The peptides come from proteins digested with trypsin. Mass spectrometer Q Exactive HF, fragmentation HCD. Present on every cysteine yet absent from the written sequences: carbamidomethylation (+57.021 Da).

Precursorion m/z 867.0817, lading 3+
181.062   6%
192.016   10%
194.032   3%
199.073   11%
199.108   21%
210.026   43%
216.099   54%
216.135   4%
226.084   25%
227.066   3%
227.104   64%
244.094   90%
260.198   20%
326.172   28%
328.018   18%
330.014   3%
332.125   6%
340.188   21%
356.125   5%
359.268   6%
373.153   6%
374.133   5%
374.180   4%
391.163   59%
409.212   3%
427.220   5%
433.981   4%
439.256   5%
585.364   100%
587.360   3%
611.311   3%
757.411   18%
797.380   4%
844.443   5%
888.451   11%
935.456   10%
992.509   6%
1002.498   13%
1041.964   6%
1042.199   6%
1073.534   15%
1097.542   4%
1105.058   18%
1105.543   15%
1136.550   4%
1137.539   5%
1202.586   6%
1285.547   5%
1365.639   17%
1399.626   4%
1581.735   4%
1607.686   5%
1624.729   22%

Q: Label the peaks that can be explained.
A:
199.108,int(PE-CO)
216.099,a_2
216.135,int(SK)
226.084,b_2-H2O
227.066,b_2-NH3
227.104,int(PE)
244.094,b_2
260.198,y_2
326.172,int(PEV)
340.188,int(PEI)
359.268,y_3
373.153,b_3-H2O
374.133,b_3-NH3
391.163,b_3
427.220,int(PEIS)
439.256,int(PEVL)
585.364,y_5
757.411,y_7
888.451,y_8
935.456,y_17^2
1002.498,y_9
1073.534,y_10
1202.586,y_11
1365.639,y_12

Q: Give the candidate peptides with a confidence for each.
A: NEFPEISTTSKYEANMGDPEVLK
Confidence: 99%

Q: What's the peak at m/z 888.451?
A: At m/z 888.451 the ion is y_8, which denotes the last 8 residues (MGDPEVLK), charge 1+.

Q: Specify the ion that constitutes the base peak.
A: The ion y_5 gives the peak at m/z 585.364; it corresponds to the last 5 residues (PEVLK), charge 1+.